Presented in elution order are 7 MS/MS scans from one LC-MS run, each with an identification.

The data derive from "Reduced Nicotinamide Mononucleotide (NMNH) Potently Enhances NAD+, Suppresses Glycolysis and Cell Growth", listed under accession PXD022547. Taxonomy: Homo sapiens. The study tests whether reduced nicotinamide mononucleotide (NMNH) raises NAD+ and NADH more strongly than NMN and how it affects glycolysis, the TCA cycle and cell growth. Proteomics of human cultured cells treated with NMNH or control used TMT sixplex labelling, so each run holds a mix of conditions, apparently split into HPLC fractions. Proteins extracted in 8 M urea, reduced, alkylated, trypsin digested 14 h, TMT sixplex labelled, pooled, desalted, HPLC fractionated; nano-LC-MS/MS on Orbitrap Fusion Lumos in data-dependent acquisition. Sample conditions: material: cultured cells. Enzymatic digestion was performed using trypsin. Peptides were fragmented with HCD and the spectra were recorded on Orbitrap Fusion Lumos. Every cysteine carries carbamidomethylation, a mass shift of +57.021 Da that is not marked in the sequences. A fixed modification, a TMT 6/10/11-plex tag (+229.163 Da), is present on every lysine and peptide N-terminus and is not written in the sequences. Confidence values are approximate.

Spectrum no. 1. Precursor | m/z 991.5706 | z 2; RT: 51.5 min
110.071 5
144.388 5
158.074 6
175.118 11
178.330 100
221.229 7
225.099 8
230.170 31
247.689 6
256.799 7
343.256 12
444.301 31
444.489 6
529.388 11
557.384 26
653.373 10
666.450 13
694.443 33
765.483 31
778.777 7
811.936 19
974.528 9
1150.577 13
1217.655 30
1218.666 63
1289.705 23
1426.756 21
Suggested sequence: LTIHAPPQELGPPVQR
Est. probability: 90%
Marked peaks: immonium H at 110.071, y1+ at 175.118, intact tag at 230.170, b1+ at 343.256, b2+ at 444.301, a3+ at 529.388, b3+ at 557.384, y6+ at 653.373, a4+ at 666.450, b4+ at 694.443, b5+ at 765.483, y15-NH3++ at 811.936, y11+ at 1217.655

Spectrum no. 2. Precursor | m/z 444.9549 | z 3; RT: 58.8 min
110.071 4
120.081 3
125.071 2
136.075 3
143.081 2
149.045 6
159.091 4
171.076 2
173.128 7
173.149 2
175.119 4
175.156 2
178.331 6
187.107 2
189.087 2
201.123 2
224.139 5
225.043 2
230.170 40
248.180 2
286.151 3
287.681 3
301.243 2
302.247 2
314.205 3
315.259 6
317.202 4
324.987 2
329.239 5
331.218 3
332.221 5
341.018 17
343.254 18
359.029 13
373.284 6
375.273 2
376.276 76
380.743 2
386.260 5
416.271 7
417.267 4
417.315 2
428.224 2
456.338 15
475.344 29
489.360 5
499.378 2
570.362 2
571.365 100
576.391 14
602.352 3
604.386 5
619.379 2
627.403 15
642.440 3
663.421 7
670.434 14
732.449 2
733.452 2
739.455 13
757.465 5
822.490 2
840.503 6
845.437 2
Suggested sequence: IIDVSTVK
Est. probability: 99%
Marked peaks: int(ST-H2O) at 171.076, int(TV-CO) at 173.128, int(VS) at 187.107, int(ST) at 189.087, int(TV) at 201.123, intact tag at 230.170, a1+ at 315.259, b1+ at 343.254, y1+ at 376.276, b2+ at 456.338, y2+ at 475.344, b3+ at 571.365, y3+ at 576.391, a4+ at 642.440, y4+ at 663.421, b4+ at 670.434, b5-H2O+ at 739.455, b5+ at 757.465, b6-H2O+ at 840.503

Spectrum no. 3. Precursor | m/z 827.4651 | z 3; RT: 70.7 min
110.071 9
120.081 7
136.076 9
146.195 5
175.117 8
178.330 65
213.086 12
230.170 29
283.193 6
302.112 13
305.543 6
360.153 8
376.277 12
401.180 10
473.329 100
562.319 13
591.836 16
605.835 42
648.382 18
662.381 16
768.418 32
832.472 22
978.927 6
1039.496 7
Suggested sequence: VKYCNSLPDIPFDPK
Est. probability: 99%
Marked peaks: immonium F at 120.081, immonium Y at 136.076, int(PD) at 213.086, intact tag at 230.170, int(PFD) at 360.153, y1+ at 376.277, y2+ at 473.329, b5++ at 562.319, b6++ at 605.835, b7++ at 662.381, b9++ at 768.418, y5+ at 832.472

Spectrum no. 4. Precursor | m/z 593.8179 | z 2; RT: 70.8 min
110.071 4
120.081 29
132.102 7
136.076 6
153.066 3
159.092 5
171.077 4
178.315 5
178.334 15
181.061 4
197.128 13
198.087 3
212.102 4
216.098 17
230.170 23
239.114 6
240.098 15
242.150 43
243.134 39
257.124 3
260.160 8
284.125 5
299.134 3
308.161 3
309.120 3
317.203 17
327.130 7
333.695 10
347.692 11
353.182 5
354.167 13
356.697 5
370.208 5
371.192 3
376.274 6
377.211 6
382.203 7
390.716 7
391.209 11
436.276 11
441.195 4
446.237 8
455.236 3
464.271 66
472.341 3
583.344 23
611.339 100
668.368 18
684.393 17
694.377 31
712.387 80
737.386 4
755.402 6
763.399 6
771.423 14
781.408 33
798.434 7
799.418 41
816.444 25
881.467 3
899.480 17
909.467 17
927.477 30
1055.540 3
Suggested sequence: SFFTSQQL
Est. probability: 99%
Marked peaks: immonium F at 120.081, y1+ at 132.102, int(SQ-H2O) at 198.087, int(SQ) at 216.098, intact tag at 230.170, y2-H2O+ at 242.150, y2-NH3+ at 243.134, int(QQ) at 257.124, y2+ at 260.160, b1+ at 317.203, y3-H2O+ at 370.208, y3-NH3+ at 371.192, a2+ at 436.276, b2+ at 464.271, a3+ at 583.344, b3+ at 611.339, a4+ at 684.393, b4-H2O+ at 694.377, b4+ at 712.387, a5+ at 771.423, b5-H2O+ at 781.408, b5+ at 799.418, a6+ at 899.480, b6-H2O+ at 909.467, b6+ at 927.477, b7+ at 1055.540

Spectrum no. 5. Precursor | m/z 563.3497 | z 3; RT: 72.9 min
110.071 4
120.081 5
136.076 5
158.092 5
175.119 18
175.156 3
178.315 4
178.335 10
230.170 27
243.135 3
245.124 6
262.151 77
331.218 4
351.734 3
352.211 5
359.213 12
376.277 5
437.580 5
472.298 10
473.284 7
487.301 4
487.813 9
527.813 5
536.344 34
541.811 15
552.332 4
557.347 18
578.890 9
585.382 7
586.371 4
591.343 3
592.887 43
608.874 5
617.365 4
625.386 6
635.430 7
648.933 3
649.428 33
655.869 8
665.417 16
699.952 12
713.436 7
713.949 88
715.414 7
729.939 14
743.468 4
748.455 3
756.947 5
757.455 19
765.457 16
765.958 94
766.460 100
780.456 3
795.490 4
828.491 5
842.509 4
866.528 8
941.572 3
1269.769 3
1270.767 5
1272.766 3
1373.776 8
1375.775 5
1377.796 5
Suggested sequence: ELLEKLIESR
Est. probability: 99%
Marked peaks: y1-NH3+ at 158.092, y1+ at 175.119, intact tag at 230.170, int(LE) at 243.135, y2-NH3+ at 245.124, y2+ at 262.151, a1+ at 331.218, b1+ at 359.213, b2+ at 472.298, y6++ at 487.813, b5++ at 536.344, y7++ at 552.332, p-H2O+++ at 557.347, b3+ at 585.382, b6++ at 592.887, y8++ at 608.874, y5+ at 617.365, b7++ at 649.428, y9++ at 665.417, b8++ at 713.949, b9-H2O++ at 748.455

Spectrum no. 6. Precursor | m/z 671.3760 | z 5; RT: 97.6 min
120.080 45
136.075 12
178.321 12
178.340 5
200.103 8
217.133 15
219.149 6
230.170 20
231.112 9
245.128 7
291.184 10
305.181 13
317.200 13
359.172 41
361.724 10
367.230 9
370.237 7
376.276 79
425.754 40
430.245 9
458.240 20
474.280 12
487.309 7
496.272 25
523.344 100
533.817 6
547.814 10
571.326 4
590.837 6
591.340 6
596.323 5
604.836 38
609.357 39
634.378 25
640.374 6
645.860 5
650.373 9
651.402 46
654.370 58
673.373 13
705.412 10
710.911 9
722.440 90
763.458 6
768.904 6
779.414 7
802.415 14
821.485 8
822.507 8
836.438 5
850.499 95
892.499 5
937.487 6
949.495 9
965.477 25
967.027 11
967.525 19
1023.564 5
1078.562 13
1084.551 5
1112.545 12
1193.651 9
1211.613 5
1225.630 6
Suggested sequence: HELLQPFNVLYEKEGEFVAQFK
Est. probability: 99%
Marked peaks: immonium F at 120.080, immonium Y at 136.075, int(AQ) at 200.103, int(PF-CO) at 217.133, intact tag at 230.170, int(PF) at 245.128, b3++ at 305.181, int(PFN) at 359.172, b4++ at 361.724, b1+ at 367.230, y1+ at 376.276, b5++ at 425.754, int(PFNV) at 458.240, b6++ at 474.280, int(EK) at 487.309, b2+ at 496.272, y2+ at 523.344, b7++ at 547.814, int(PFNVL) at 571.326, b3-H2O+ at 591.340, b8-NH3++ at 596.323, b8++ at 604.836, b3+ at 609.357, y3-NH3+ at 634.378, b9-NH3++ at 645.860, int(YEK) at 650.373, y3+ at 651.402, b9++ at 654.370, int(EKEG) at 673.373, y4-NH3+ at 705.412, b10++ at 710.911, b4+ at 722.440, int(LYEK) at 763.458, int(YEKE) at 779.414, a5+ at 822.507, b5+ at 850.499, y12++ at 967.027, y12++ M+1 at 967.525, y13++ at 1023.564

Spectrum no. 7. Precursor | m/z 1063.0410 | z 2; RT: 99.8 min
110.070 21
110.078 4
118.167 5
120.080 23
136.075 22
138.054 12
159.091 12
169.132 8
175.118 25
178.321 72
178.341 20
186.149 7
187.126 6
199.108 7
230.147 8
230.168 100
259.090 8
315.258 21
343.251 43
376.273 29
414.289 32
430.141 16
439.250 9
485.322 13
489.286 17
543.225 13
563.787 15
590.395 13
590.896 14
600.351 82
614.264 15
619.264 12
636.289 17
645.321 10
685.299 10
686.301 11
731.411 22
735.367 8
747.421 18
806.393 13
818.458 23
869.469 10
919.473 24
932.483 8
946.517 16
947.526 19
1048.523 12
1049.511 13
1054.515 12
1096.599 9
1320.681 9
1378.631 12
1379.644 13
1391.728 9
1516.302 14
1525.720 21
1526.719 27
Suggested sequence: LAADFAQMELAVGPFCR
Est. probability: 99%
Marked peaks: immonium F at 120.080, y1+ at 175.118, intact tag at 230.168, a1+ at 315.258, b1+ at 343.251, b2+ at 414.289, b3+ at 485.322, b4+ at 600.351, y5-NH3+ at 619.264, y5+ at 636.289, y6+ at 735.367, b5+ at 747.421, y7+ at 806.393, b6+ at 818.458, y8+ at 919.473, b7+ at 946.517, y9+ at 1048.523, p-NH3++ at 1054.515, y13+ at 1525.720, y13+ M+1 at 1526.719